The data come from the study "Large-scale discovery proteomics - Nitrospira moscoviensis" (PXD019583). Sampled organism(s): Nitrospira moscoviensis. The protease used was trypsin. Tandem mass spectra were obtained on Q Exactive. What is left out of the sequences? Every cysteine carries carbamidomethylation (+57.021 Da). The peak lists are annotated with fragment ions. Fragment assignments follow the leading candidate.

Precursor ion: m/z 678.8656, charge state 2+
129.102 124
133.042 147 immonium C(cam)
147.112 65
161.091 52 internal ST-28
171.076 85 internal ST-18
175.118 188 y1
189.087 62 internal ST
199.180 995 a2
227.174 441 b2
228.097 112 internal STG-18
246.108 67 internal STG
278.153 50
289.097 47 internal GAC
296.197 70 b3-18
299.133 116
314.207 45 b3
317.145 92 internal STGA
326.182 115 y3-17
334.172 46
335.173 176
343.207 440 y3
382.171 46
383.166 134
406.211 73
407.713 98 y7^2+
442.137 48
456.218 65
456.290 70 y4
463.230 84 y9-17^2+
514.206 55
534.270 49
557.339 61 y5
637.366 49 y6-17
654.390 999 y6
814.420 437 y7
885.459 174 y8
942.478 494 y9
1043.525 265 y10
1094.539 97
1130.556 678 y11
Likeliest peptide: LLSTGACPTLPAR [99%]
PTMs: only the fixed ones | Formula: C58H101N17O18S | Calculated monoisotopic mass: 1355.7231 Da | Mass error: -4.8 ppm | Bond coverage: 10 of 12 | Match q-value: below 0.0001 | Precursor neutral mass: 1355.717 Da | Residues the ladder does not order: P11-A12